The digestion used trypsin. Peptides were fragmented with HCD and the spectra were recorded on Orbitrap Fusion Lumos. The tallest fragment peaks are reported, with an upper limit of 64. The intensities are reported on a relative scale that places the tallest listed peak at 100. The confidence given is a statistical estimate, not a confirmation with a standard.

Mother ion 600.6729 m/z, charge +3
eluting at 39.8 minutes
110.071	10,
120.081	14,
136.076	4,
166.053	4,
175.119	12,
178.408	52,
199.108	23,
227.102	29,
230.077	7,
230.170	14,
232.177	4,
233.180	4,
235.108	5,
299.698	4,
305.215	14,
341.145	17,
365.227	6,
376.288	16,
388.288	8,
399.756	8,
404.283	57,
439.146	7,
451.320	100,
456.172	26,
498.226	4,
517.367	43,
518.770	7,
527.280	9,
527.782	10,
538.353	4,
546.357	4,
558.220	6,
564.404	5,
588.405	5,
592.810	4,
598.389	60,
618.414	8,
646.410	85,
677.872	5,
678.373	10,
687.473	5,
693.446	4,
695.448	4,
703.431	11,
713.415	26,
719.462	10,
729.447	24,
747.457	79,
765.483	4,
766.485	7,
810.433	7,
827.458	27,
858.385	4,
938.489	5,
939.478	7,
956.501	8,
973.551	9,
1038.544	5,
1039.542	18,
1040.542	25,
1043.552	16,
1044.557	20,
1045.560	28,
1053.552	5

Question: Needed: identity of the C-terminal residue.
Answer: K (lysine).

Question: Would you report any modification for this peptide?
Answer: Yes, list a TMTpro tag on the N-terminus and a TMTpro tag on K10.

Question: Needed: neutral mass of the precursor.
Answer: The calculation (m/z − 1.00728) × 3 returns 1798.997 Da.

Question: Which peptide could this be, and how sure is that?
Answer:
1. [+304.2071]-VIETPENDFK[+304.2071], confident, 99%

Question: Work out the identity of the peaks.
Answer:
imm(F) 120.081
TP internal 199.108
PE internal 227.102
ND internal 230.077
y2^2 299.698
intact tag 305.215
PEN internal 341.145
a1 376.288
b1 404.283
y1 451.320
PEND internal 456.172
b2 517.367
y6-NH3^2 518.770
y6^2 527.280
y6^2 iso1 527.782
y2 598.389
a3 618.414
b3 646.410
y3 713.415
a4 719.462
b4-H2O 729.447
b4 747.457
y4-NH3 810.433
y4 827.458
y5-H2O 938.489
y5-NH3 939.478
y5 956.501
b6 973.551
y6 1053.552

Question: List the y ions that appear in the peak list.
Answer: y1, y2, y3, y4, y5 and y6.

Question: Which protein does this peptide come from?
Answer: Nuclear speckle splicing regulatory protein 1 (NSRP1, Q9H0G5), residues 272 to 281.

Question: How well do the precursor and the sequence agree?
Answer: From the calculated m/z, 600.6727, an error of +0.4 ppm follows.

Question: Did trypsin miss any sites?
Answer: None were missed.